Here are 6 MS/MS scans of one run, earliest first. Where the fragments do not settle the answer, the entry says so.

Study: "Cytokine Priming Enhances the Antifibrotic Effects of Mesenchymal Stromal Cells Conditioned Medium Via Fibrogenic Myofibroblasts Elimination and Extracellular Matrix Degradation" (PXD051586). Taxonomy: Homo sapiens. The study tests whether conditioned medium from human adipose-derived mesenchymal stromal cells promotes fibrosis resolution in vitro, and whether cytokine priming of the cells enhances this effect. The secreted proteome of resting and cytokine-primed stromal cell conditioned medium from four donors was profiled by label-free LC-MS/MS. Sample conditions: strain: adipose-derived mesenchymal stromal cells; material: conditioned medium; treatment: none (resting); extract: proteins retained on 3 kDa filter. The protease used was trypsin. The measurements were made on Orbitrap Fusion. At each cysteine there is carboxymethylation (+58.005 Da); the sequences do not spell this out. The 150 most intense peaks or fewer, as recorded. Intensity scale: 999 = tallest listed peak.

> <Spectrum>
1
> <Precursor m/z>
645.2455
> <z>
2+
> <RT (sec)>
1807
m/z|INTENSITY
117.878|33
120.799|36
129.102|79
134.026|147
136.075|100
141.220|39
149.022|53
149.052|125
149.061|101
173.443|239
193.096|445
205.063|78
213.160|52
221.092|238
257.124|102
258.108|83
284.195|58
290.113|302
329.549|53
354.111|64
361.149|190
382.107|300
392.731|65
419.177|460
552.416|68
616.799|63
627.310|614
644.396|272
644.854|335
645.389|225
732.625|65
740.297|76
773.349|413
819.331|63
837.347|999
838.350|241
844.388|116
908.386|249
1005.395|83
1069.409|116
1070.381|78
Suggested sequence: GYCAPGM[Oxidation]ECVK - 90%
Mods: oxidation on M7; Molecular formula: C52H80N12O20S3; Explained intensity: 54%; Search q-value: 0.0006; Residues the ladder does not order: G1-Y2, G6-K11
Identified fragments: y6+ 740.297, y7+ +P 837.347, y7++ 419.177, y8+ +A 908.386, y9+ +C 1069.409, b2+ +GY 221.092, b3+ +C 382.107, y1-H2O+ 129.102, y7-CH4SO+ 773.349, y7-H2O+ 819.331, y8-CH4SO+ 844.388, a2+ 193.096, a3+ 354.111, internal GM[Oxidation] 205.063, immonium Y 136.075, y7+ isotope 838.350

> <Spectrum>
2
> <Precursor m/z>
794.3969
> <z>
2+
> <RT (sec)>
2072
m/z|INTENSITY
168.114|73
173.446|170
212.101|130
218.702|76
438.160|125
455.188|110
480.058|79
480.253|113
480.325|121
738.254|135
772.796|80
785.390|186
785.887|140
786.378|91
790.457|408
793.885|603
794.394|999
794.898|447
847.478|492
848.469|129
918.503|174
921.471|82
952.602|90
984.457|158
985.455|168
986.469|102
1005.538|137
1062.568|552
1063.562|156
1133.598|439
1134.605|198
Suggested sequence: GPNGEAGSAGPPGPPGLR - 90%
Mods: none; Molecular formula: C67H106N22O23; Explained intensity: 63%; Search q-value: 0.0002; Residues the ladder does not order: G1-E5, S8-A9, P11-R18
Identified fragments: y8+ 790.457, y9+ +G 847.478, y11+ +SA 1005.538, y12+ +G 1062.568, y13+ +A 1133.598, b5+ 455.188, b5-NH3+ 438.160, parent-H2O++ 785.390, parent++ 794.394, internal PN 212.101, parent-H2O++ isotope 785.887, parent++ isotope 794.898, y13+ isotope 1134.605

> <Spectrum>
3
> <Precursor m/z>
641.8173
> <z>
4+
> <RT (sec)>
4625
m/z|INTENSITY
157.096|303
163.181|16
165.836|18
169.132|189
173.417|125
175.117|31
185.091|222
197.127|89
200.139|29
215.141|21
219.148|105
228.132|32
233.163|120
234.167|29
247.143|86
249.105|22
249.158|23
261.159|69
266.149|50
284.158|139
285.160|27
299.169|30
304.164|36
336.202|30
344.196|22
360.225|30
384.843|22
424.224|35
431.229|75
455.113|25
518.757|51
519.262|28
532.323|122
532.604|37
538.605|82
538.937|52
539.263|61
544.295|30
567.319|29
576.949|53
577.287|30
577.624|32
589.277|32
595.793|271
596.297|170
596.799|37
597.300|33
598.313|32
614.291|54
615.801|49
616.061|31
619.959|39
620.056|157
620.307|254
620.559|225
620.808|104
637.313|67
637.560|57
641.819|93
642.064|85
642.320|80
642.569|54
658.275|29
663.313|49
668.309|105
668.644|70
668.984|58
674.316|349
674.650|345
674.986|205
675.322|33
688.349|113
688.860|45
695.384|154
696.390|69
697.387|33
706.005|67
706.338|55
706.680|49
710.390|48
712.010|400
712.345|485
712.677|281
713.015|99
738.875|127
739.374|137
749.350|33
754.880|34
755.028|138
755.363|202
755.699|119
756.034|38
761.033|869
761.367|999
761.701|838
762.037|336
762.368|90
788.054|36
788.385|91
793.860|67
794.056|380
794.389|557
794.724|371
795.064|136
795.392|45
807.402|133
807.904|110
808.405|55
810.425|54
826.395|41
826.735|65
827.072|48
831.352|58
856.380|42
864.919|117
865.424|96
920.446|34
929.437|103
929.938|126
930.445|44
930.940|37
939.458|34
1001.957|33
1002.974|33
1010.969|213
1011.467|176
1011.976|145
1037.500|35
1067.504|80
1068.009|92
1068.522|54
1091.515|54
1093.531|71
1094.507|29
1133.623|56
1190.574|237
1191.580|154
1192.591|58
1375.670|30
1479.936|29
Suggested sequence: SPVFLYEDHTGKPGPEDYPLFR - 99%
Mods: none; Molecular formula: C120H170N28O35; Explained intensity: 83%; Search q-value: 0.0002; Residues the ladder does not order: G11-K12, E16-D17, P19-F21
Identified fragments: y1+ +R 175.117, y4+ +PLF 532.323, y5+ +Y 695.384, y7+ +ED 939.458, y8++ +P 518.757, y9+ +G 1093.531, y10+ +P 1190.574, y10++ 595.793, y12++ +GK 688.349, y13++ +T 738.875, y14++ +H 807.402, y14+++ 538.605, y15++ +D 864.919, y15+++ 576.949, y16++ +E 929.437, y16+++ 619.959, y17++ +Y 1010.969, y17+++ 674.316, y18++ +L 1067.504, y18+++ 712.010, y19+++ +F 761.033, y20+++ +V 794.056, y21+++ +P 826.395, y21++++ 620.056, b2+ +SP 185.091, b3+ +V 284.158, b4+ +F 431.229, y16-H2O++ 920.446, y17-H2O++ 1001.957, b3-H2O+ 266.149, a2+ 157.096, parent-H2O++++ 637.313, parent-NH3++++ 637.560, parent++++ 641.819, internal PV-CO 169.132, internal PV 197.127, internal VF-CO 219.148, internal FL-CO 233.163, internal VF 247.143, internal FL 261.159, internal PVF 344.196, internal VFL 360.225, internal FLY 424.224, internal FL-CO isotope 234.167, b3+ isotope 285.160, y8++ isotope 519.262, y14+++ isotope 538.937, y15+++ isotope 577.287, y15+++ 2nd isotope 577.624, y10++ isotope 596.297, y10++ 2nd isotope 596.799, y10++ 3rd isotope 597.300, y21++++ isotope 620.307, y21++++ 2nd isotope 620.559, y21++++ 3rd isotope 620.808, parent++++ isotope 642.064, parent++++ 2nd isotope 642.320, parent++++ 3rd isotope 642.569, y17+++ isotope 674.650, y17+++ 2nd isotope 674.986, y17+++ 3rd isotope 675.322, y5+ isotope 696.390, y5+ 2nd isotope 697.387, y18+++ isotope 712.345, y18+++ 2nd isotope 712.677, y18+++ 3rd isotope 713.015, y13++ isotope 739.374, y19+++ isotope 761.367, y19+++ 2nd isotope 761.701, y19+++ 3rd isotope 762.037, y20+++ isotope 794.389, y20+++ 2nd isotope 794.724, y20+++ 3rd isotope 795.064, y14++ isotope 807.904, y14++ 2nd isotope 808.405, y21+++ isotope 826.735, y21+++ 2nd isotope 827.072, y15++ isotope 865.424, y16++ isotope 929.938, y16++ 2nd isotope 930.445, y16++ 3rd isotope 930.940, y17++ isotope 1011.467, y17++ 2nd isotope 1011.976, y18++ isotope 1068.009, y10+ isotope 1191.580, y10+ 2nd isotope 1192.591

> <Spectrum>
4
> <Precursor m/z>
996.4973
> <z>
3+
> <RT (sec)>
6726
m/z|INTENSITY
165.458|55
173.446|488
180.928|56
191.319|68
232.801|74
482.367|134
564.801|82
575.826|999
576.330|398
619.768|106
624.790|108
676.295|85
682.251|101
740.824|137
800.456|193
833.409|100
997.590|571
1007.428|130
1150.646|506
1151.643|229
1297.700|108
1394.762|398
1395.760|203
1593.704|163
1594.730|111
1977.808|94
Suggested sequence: ACPSHQPDISSGLELPFPPGVPTLDNIK - 90%
Mods: only the fixed ones; Molecular formula: C133H207N33O43S; Explained intensity: 66%; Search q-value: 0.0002; Residues the ladder does not order: A1-Q6, P7-I9, S10-G12, P18-V21, P22-K28
Identified fragments: y7+ 800.456, y11+ 1150.646, y11++ 575.826, y12+ +F 1297.700, y13+ +P 1394.762, b6+ 682.251, b9+ +PDI 1007.428, b12++ +SSG 619.768, b13++ +L 676.295, b14++ +E 740.824, b15+ +L 1593.704, y11++ isotope 576.330, y11+ isotope 1151.643, y13+ isotope 1395.760

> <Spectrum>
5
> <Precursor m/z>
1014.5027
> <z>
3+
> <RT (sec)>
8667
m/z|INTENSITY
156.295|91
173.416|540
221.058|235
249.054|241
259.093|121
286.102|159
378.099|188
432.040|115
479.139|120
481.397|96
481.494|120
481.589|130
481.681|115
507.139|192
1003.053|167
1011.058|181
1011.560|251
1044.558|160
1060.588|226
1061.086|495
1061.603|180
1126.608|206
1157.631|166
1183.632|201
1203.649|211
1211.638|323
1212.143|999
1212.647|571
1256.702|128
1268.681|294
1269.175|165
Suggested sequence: SCEELGNMVQELSGLHVLVNQLSENLK - 90%
Mods: only the fixed ones; Molecular formula: C128H213N35O46S2; Explained intensity: 38%; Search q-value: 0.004; Residues the ladder does not order: S1-C2, G6-M8, Q10-H16, V19-K27
Identified fragments: y9+ 1044.558, y10+ +L 1157.631, y11+ +V 1256.702, y18++ 1011.058, y19++ +V 1060.588, y22++ +GNM 1211.638, b2+ +SC 249.054, b3+ +E 378.099, b4+ +E 507.139, a2+ 221.058, y18++ isotope 1011.560, y19++ isotope 1061.086

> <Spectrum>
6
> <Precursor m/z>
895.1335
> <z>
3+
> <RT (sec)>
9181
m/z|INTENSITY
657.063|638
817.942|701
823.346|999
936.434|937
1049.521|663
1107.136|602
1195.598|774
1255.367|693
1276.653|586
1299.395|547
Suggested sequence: DLLLHEPYVDLVNLLLTCGEEVK - 60%
Identified fragments: y7+ 823.346, y8+ +L 936.434, y9+ +L 1049.521, y11+ +NL 1276.653, b10+ 1195.598, b14++ 817.942